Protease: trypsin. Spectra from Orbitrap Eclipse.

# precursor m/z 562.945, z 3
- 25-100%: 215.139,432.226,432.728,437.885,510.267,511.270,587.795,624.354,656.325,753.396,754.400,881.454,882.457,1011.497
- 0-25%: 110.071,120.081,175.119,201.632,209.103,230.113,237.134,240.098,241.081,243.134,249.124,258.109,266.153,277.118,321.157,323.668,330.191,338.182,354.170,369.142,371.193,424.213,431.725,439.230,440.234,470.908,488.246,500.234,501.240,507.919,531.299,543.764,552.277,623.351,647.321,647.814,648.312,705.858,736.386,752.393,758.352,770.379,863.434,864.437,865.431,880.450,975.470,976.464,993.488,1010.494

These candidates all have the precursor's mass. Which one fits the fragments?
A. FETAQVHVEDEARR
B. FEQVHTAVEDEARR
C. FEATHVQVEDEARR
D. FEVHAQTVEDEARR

FEVHAQTVEDEARR, listed as D.

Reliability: 0.99
Marked peaks:
y10++: 587.795
y11++: 656.325
y11+++: 437.885
a2: 249.124
y1: 175.119
b2: 277.118
y12++: 705.858
immonium F: 120.081
immonium H: 110.071
y9++: 552.277
y4++: 266.153
y13++: 770.379
y8++: 488.246
y12+++: 470.908
y9-NH3++: 543.764
y3++: 201.632
y11-NH3++ iso1: 648.312
y11-NH3++: 647.814
y4: 531.299
y11-H2O++: 647.321
y5++: 323.668
Likely interfering peptide: LEQEIATYR, charge 2, m/z 561.79; its peaks: b2 243.134, y2 338.182, b3 371.193, y3 439.230, b4 500.234, y4 510.267, y5 623.351, y6 752.393, y7 880.450